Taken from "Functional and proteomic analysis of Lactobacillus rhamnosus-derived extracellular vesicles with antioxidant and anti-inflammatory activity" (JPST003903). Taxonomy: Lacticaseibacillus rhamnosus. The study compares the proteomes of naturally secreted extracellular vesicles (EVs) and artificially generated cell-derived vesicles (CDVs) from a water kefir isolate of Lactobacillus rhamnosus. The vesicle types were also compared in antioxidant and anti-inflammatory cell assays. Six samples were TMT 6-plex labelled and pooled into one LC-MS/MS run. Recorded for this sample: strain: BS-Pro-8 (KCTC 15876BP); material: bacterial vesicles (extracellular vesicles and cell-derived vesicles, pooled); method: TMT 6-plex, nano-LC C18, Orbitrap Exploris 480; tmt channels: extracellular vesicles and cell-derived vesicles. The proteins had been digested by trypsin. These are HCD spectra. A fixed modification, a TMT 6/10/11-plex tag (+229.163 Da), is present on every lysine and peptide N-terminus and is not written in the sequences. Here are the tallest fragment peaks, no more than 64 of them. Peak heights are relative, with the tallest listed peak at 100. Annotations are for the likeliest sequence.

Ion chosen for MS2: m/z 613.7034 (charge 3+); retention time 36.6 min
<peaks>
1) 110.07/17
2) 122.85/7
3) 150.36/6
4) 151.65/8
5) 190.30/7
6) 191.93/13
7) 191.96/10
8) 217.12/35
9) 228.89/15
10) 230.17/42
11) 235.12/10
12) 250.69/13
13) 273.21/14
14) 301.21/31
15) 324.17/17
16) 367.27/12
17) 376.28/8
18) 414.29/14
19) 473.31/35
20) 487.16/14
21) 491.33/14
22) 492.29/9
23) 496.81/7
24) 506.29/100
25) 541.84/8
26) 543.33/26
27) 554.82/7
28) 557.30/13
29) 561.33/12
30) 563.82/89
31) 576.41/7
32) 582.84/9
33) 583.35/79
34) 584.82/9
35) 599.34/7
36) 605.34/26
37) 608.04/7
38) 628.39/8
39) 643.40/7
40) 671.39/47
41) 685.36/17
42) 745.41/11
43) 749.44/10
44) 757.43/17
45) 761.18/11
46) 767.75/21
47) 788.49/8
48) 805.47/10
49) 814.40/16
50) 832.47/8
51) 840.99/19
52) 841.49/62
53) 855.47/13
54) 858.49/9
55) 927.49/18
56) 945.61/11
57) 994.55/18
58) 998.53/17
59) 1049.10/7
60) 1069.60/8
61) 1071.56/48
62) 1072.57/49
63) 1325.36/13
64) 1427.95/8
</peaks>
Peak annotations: {"376.28": "y1 +K", "367.27": "y2^2 +K", "945.61": "y4 +PD", "473.31": "y4^2", "541.84": "y5^2 +H", "301.21": "b1 +A", "628.39": "b4 +VVE", "757.43": "b5 +E", "273.21": "a1", "110.07": "H immonium", "230.17": "whole tag"}
Best candidate: AVVEEHPDKK (0.90)
Molecular formula: C74[13C]12H142N17[15N]3O23
Intensity explained: 16%
Cleavages seen: 6 of 9